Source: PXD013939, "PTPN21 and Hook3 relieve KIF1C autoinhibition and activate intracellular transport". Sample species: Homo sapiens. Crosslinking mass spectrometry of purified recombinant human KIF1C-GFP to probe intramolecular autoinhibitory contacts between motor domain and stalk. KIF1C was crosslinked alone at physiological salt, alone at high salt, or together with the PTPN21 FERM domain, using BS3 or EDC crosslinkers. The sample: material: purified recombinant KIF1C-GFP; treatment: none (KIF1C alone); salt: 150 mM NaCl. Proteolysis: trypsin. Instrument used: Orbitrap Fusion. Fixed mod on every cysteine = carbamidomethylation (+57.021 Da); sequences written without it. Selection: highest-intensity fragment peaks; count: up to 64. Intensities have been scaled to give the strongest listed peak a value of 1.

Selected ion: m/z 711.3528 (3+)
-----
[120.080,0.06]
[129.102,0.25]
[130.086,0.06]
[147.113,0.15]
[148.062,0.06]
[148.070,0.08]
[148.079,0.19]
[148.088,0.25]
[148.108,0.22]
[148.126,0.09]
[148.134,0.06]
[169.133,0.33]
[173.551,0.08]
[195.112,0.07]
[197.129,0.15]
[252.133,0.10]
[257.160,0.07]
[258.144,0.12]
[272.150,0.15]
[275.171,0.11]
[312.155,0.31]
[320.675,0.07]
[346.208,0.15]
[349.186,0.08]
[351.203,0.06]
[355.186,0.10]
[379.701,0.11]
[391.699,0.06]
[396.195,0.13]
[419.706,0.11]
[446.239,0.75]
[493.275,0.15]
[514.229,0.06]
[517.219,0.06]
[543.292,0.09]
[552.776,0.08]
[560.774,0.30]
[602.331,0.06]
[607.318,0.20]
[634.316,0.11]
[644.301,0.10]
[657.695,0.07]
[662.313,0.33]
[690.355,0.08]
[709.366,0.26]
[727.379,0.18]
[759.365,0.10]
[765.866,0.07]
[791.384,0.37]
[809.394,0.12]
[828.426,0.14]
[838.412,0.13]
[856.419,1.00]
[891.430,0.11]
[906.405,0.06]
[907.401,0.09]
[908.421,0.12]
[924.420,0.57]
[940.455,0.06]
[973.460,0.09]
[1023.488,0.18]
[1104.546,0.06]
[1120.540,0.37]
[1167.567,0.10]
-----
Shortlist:
* GVPPPPGPPSEPVDW(+15.99)NFAQK | 0.75
Explained peaks: 120.080 -> Imm-F; 129.102 -> a2; 130.086 -> y1-NH3; 147.113 -> y1; 252.133 -> PPG internal; 257.160 -> y2-H2O; 258.144 -> y2-NH3; 275.171 -> y2; 312.155 -> PVD internal; 346.208 -> y3; 349.186 -> PPPG internal; 351.203 -> b4; 446.239 -> PPPPG internal; 493.275 -> y4; 514.229 -> PVDW(+15.99) internal; 543.292 -> PPPPGP internal; 560.774 -> y9^2+; 602.331 -> b7; 607.318 -> y5; 765.866 -> y13^2+; 809.394 -> y6; 891.430 -> y16^2+; 906.405 -> y7-H2O; 907.401 -> y7-NH3; 924.420 -> y7; 1023.488 -> y8; 1120.540 -> y9